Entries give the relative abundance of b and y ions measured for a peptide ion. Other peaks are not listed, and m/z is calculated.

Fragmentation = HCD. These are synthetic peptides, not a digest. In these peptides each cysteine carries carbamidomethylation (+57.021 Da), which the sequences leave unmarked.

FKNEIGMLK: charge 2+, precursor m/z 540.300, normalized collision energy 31
MZ: 147.113 | relInt: 0.36 | id: y1
MZ: 260.197 | relInt: 0.16 | id: y2
MZ: 276.171 | relInt: 0.22 | id: b2
MZ: 448.259 | relInt: 0.17 | id: y4
MZ: 466.765 | relInt: 0.30 | id: y8++
MZ: 561.343 | relInt: 0.16 | id: y5
MZ: 690.385 | relInt: 0.17 | id: y6
MZ: 804.428 | relInt: 1.00 | id: y7

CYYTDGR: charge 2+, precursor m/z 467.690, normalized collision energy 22
MZ: 175.119 | relInt: 0.01 | id: y1
MZ: 224.611 | relInt: 0.01 | id: y4++
MZ: 232.140 | relInt: 0.20 | id: y2
MZ: 306.143 | relInt: 0.04 | id: y5++
MZ: 324.101 | relInt: 0.36 | id: b2
MZ: 347.167 | relInt: 0.07 | id: y3
MZ: 387.674 | relInt: 0.01 | id: y6++
MZ: 448.215 | relInt: 0.34 | id: y4
MZ: 487.165 | relInt: 0.11 | id: b3
MZ: 588.212 | relInt: 0.01 | id: b4
MZ: 611.278 | relInt: 1.00 | id: y5
MZ: 703.239 | relInt: 0.04 | id: b5
MZ: 774.342 | relInt: 0.09 | id: y6

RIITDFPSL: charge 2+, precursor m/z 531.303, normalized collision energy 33
MZ: 132.102 | relInt: 0.06 | id: y1
MZ: 219.134 | relInt: 0.06 | id: y2
MZ: 270.192 | relInt: 0.01 | id: b2
MZ: 300.179 | relInt: 0.01 | id: b5++
MZ: 316.187 | relInt: 0.28 | id: y3
MZ: 373.713 | relInt: 0.01 | id: b6++
MZ: 383.277 | relInt: 0.04 | id: b3
MZ: 422.240 | relInt: 0.01 | id: b7++
MZ: 463.255 | relInt: 0.01 | id: y4
MZ: 484.324 | relInt: 0.02 | id: b4
MZ: 599.351 | relInt: 1.00 | id: b5
MZ: 746.420 | relInt: 0.90 | id: b6
MZ: 792.414 | relInt: 0.01 | id: y7
MZ: 930.504 | relInt: 0.09 | id: b8